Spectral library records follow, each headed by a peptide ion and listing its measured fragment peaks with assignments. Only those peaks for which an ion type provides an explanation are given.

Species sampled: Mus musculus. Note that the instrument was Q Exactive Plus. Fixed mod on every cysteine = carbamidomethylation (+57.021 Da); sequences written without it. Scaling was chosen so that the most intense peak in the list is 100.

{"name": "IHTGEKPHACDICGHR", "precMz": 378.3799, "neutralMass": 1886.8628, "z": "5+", "mzs": [133.043,156.593,175.119,195.088,223.155,235.118,239.113,251.150,256.605,265.118,276.064,312.177,321.660,355.763,355.962,369.199,408.178,416.192,425.176,459.188,494.707,512.203,512.897,529.229,546.579,563.232,581.213,611.762,614.779,623.784,642.308,757.344,988.405], "intensities": [35,10,45,8,7,16,21,28,8,18,8,19,10,6,8,88,12,8,6,8,8,10,8,100,9,9,17,8,11,16,10,11,5], "ion": ["imm C(cam)","y2^2+","y1","internal GH","a2","internal PH","internal HT","b2","y4-NH3^2+","y4^2+","internal CD","y2","y5^2+","y15^5+","y15^5+ M+1","y3","y10^3+","b11^3+","internal HTGE","y7^2+","y8^2+","y4-NH3","y13^3+","y4","y14^3+","y9^2+","internal PHACD","y10^2+","b11-H2O^2+","b11^2+","y5","y6","y8"]}
Posterior probability: 99%

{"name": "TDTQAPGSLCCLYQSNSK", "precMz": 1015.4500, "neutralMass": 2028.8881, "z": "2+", "mzs": [147.112,169.097,200.102,217.081,230.113,234.143,300.117,301.149,318.128,428.177,435.220,446.188,489.229,499.214,500.203,517.223,563.277,726.345,757.339,839.420,999.458,1159.483,1272.569,1359.603,1416.628,1495.666,1496.651,1513.672,1584.715,1585.724], "intensities": [5,5,5,17,19,5,7,7,5,9,14,10,6,12,9,24,10,14,36,7,7,12,10,8,13,7,7,100,8,9], "ion": ["y1","internal AP","internal QA","b2","internal TQ","y2","b3-H2O","internal TQA","b3","b4-H2O","y4","b4","a5","b5-H2O","b5-NH3","b5","y5","y6","y13^2+","y7","y8","y9","y10","y11","y12","y13-H2O","y13-NH3","y13","y14","y14 M+1"]}
Posterior probability: 99%

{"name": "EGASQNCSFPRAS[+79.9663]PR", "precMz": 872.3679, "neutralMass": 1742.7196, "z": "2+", "mzs": [175.119,272.171,327.128,341.192,412.229,439.167,665.384,694.826,758.855,763.361,823.376,863.359,997.454,1157.494,1173.563,1234.536,1271.525,1277.564,1305.557,1374.582,1471.639], "intensities": [6,41,1,1,2,2,2,2,4,5,100,14,2,1,1,2,1,1,2,22,1], "ion": ["y1","y2","b4-H2O","y3-H3PO4","y4-H3PO4","y3","y6-H3PO4","y12-H3PO4^2+","y14-H3PO4^2+","y6","parent-H3PO4^2+","parent-H2O^2+","y8","y9","y10-H3PO4","b11","y10","a12","b12","b13-H3PO4","b14-H3PO4"]}
Posterior probability: 99%

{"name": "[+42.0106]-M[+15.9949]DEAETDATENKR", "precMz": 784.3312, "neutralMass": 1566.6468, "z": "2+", "mzs": [162.057,175.119,190.053,201.085,217.081,241.080,245.076,305.080,316.113,330.126,370.124,406.124,416.110,417.257,434.122,441.161,445.151,467.728,505.158,532.251,546.299,567.772,570.201,623.290,632.294,647.347,680.798,689.807,718.382,752.331,775.317,775.808,816.383,833.411,834.402,934.457,1045.490,1046.467,1063.500,1134.537,1263.571,1378.613], "intensities": [8,23,100,8,5,9,53,38,50,4,19,9,3,11,37,14,8,7,19,11,11,26,5,12,16,22,5,22,48,100,16,5,3,44,10,75,13,5,68,58,13,45], "ion": ["a1","y1","b1","internal EA","internal TD","b2-CH4SO","internal DE","b2","internal DEA","internal EAE","b3-CH4SO","a3","b3-H2O","y3","b3","b4-CH4SO","internal DEAE","y8^2+","b4","y9^2+","y4","y10^2+","b5-CH4SO","y11-H2O^2+","y11^2+","y5","y12-H2O^2+","y12^2+","y6","parent-CH4SO^2+","parent-H2O^2+","parent-H2O^2+ M+1","y7-NH3","y7","y7 M+1","y8","y9-H2O","y9-NH3","y9","y10","y11","y12"]}
Posterior probability: 99%

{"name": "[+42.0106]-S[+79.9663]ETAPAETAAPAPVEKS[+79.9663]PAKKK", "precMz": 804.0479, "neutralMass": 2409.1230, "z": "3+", "mzs": [169.096,241.082,298.139,342.129,399.186,413.166,422.095,440.108,470.224,493.132,541.261,547.336,571.394,596.327,631.386,657.683,680.372,715.891,752.944,801.936,817.469,852.985,901.512,937.029,941.494,950.499,986.018,987.547,1036.541,1191.643,1261.753,1359.740], "intensities": [7,24,11,41,7,21,8,4,5,6,14,4,11,5,7,5,14,5,5,11,5,5,58,7,12,100,12,5,6,5,11,18], "ion": ["internal AP","b2-H3PO4","internal PAE","b3-H3PO4","internal ETAP","b4-H3PO4","b3-H2O","b3","internal PAETA","b4-H2O","internal PAETAA","y10-H3PO4^2+","y5","y10^2+","y12-H3PO4^2+","y19^3+","y12^2+","y13^2+","y15-H3PO4^2+","y15^2+","y16-H3PO4^2+","y17-H3PO4^2+","y18-H3PO4^2+","y19-H3PO4^2+","y18-H2O^2+","y18^2+","y19^2+","y20-H3PO4^2+","y20^2+","y10","y12-H3PO4","y12"]}
Posterior probability: 99%